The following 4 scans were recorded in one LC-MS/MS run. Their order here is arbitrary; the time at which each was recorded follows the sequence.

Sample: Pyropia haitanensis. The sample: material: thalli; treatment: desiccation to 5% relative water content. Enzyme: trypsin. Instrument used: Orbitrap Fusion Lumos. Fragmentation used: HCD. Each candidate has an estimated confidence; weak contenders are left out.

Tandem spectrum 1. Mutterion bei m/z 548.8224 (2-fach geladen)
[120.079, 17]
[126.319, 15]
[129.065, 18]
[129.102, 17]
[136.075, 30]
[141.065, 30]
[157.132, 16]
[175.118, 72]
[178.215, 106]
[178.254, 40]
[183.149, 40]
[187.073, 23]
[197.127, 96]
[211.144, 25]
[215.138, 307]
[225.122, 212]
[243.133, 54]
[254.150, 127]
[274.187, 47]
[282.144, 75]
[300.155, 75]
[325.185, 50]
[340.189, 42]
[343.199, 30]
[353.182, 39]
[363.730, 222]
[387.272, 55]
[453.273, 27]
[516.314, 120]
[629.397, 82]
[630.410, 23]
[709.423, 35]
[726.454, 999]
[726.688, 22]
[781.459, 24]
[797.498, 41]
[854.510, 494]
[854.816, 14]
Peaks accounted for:
175.118  y1+ +R
274.187  y2+ +V
387.272  y3+ +L
516.314  y4+ +E
629.397  y5+ +L
726.454  y6+ +P
363.730  y6++
797.498  y7+ +A
854.510  y8+ +G
243.133  b2+ +EL
300.155  b3+ +G
709.423  y6-NH3+
225.122  b2-H2O+
282.144  b3-H2O+
353.182  b4-H2O+
215.138  a2+
129.065  int GA
183.149  int PL-CO
211.144  int PL
340.189  int PLE
453.273  int PLEL
Interpretation: ELGAPLELVR [0.99]
Recorded at 43.2 min

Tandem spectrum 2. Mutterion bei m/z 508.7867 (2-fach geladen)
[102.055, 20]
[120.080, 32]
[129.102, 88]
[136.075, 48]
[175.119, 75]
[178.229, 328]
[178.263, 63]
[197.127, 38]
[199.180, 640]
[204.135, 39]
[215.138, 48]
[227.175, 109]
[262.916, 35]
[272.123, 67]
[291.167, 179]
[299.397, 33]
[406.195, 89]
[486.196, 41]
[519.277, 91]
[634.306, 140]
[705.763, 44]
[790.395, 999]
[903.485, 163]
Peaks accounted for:
204.135  y2+ +GK
291.167  y3+ +S
406.195  y4+ +D
519.277  y5+ +I
634.306  y6+ +D
790.395  y8+ +GV
903.485  y9+ +I
227.175  b2+ +II
129.102  y1-H2O+
199.180  a2+
272.123  int GVD
Interpretation: IIGVDIDSGK [0.99]
Recorded at 27.5 min

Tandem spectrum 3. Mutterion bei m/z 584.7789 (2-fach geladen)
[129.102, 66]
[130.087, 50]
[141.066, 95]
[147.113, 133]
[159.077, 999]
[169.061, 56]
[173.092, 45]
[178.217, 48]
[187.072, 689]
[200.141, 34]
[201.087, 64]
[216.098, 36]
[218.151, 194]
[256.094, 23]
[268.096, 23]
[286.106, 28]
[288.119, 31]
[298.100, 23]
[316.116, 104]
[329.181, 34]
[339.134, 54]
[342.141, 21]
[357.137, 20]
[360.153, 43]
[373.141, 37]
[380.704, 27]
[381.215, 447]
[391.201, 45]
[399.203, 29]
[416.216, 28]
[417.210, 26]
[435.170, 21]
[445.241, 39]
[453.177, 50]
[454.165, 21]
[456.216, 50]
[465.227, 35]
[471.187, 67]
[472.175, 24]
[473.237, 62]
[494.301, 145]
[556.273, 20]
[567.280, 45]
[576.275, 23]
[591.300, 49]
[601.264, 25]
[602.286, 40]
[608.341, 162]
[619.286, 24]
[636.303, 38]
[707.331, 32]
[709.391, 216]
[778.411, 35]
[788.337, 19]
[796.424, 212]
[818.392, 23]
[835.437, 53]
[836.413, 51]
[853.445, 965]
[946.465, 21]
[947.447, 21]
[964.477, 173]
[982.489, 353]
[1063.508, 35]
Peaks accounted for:
147.113  y1+ +K
218.151  y2+ +A
381.215  y3+ +Y
494.301  y4+ +I
608.341  y5+ +N
709.391  y6+ +T
796.424  y7+ +S
853.445  y8+ +G
982.489  y9+ +E
187.072  b2+ +DA
316.116  b3+ +E
373.141  b4+ +G
129.102  y1-H2O+
130.087  y1-NH3+
200.141  y2-H2O+
778.411  y7-H2O+
835.437  y8-H2O+
836.413  y8-NH3+
964.477  y9-H2O+
169.061  b2-H2O+
159.077  a2+
288.119  a3+
173.092  int AE-CO
201.087  int AE
216.098  int TN
329.181  int TNI
360.153  int GSTN
391.201  int NIY
416.216  int STNI
Interpretation: DAEGSTNIYAK [0.99]
Recorded at 11.3 min

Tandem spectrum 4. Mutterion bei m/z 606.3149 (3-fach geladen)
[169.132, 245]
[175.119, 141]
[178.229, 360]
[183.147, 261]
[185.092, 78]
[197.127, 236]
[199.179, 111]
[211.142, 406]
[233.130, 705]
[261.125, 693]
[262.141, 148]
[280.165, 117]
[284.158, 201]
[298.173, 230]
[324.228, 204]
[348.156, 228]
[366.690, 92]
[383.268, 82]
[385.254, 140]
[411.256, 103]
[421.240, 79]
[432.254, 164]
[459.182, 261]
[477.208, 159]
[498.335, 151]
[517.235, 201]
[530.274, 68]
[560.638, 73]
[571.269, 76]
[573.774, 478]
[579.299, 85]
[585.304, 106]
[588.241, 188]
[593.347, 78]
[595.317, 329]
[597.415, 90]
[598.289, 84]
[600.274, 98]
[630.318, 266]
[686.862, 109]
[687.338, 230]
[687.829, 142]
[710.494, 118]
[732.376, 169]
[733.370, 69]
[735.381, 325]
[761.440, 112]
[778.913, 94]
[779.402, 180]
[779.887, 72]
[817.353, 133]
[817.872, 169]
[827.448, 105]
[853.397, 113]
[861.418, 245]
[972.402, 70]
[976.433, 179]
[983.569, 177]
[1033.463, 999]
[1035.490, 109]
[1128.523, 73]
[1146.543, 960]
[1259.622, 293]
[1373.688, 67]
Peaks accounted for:
175.119  y1+ +R
432.254  y4+ +AVS
595.317  y5+ +Y
732.376  y6+ +H
366.690  y6++
861.418  y7+ +E
976.433  y8+ +D
1033.463  y9+ +G
517.235  y9++
1146.543  y10+ +L
573.774  y10++
1259.622  y11+ +I
630.318  y11++
686.862  y12++ +L
735.381  y13++ +P
778.913  y14++ +S
261.125  b2+ +M[+15.9949]L
348.156  b3+ +S
1128.523  y10-H2O+
197.127  b2-CH4SO+
284.158  b3-CH4SO+
233.130  a2+
183.147  int PL-CO
185.092  int SP
211.142  int PL
280.165  int LSP-H2O
298.173  int LSP
324.228  int PLI
411.256  int LSPL
Interpretation: M[+15.9949]LSPLILGDEHYAVSR [0.99]
Recorded at 40.6 min